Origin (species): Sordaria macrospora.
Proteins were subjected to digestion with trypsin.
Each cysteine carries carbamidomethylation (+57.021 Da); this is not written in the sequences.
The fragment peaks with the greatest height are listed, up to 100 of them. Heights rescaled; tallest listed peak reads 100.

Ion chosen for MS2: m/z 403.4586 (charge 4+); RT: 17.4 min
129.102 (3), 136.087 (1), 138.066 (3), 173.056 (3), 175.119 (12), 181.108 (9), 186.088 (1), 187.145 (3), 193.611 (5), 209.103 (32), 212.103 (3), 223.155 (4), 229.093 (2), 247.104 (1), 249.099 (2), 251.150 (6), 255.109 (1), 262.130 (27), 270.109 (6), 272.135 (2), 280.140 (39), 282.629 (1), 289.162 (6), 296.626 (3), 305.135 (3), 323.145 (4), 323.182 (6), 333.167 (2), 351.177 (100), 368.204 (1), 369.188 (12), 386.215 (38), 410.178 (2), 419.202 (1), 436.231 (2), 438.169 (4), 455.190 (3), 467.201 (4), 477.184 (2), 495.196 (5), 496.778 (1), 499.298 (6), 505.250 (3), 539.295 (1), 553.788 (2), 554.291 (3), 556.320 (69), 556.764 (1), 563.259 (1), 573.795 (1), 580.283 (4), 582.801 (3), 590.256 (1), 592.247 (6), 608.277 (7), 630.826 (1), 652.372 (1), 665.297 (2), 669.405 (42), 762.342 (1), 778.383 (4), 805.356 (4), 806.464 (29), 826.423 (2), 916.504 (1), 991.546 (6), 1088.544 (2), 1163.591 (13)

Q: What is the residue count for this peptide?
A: 16 residues in total.

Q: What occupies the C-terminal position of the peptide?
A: Arginine, written R.

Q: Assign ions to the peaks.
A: y(1) 175.119, y(2) 289.162, y(3) 386.215, y(3)(2+) 193.611, y(4) 499.298, y(5) 556.320, y(6) 669.405, y(7) 806.464, y(9) 991.546, y(10)(2+) 553.788, y(11) 1163.591, y(12)(2+) 630.826, b(2) 209.103, b(3) 280.140, b(4) 351.177, b(6) 505.250, b(9) 805.356, b(12)(2+) 556.764, y(2)-NH3 272.135, y(3)-H2O 368.204, y(3)-NH3 369.188, y(5)-NH3 539.295, y(6)-NH3 652.372, b(3)-H2O 262.130, b(4)-H2O 333.167, a(2) 181.108, a(4) 323.182, int. GD 173.056, int. GQ 186.088, int. PN 212.103, int. HL-CO 223.155, int. HL 251.150, int. PGD 270.109, int. GQH 323.145, int. GQHL 436.231, int. PGDGQ 455.190, int. PGDGQH 592.247

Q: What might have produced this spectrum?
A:
- HAAAPGDGQHLGLPNR | near certain

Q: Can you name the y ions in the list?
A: y1, y2, y3, y4, y5, y6, y7, y9, y10, y11 and y12.